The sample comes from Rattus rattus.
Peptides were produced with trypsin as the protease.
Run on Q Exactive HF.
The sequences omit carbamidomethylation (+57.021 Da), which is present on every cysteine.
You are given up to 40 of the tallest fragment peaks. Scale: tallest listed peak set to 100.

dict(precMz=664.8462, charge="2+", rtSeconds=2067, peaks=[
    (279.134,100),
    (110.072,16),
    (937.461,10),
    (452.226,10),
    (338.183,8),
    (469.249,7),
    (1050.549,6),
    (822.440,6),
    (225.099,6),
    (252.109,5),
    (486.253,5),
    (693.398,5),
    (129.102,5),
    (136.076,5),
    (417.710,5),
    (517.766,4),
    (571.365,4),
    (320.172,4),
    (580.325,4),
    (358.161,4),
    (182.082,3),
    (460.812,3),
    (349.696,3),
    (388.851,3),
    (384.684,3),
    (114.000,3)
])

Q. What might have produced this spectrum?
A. ISHNKLEDIPY
Confidence in the match: high, 99%

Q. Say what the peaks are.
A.
  182.082 y1
  279.134 y2
  338.183 b3
  452.226 b4
  580.325 b5
  693.398 b6
  822.440 b7
  937.461 b8
  469.249 b8 2+
  1050.549 b9
  320.172 b3-H2O
  225.099 internal-SH
  252.109 internal-HN
  358.161 internal-LED
  486.253 internal-KLED
  110.072 Imm-H
  136.076 Imm-Y

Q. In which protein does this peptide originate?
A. Osteomodulin (Omd, Q9Z1S7, Rattus norvegicus), residues 264 to 274.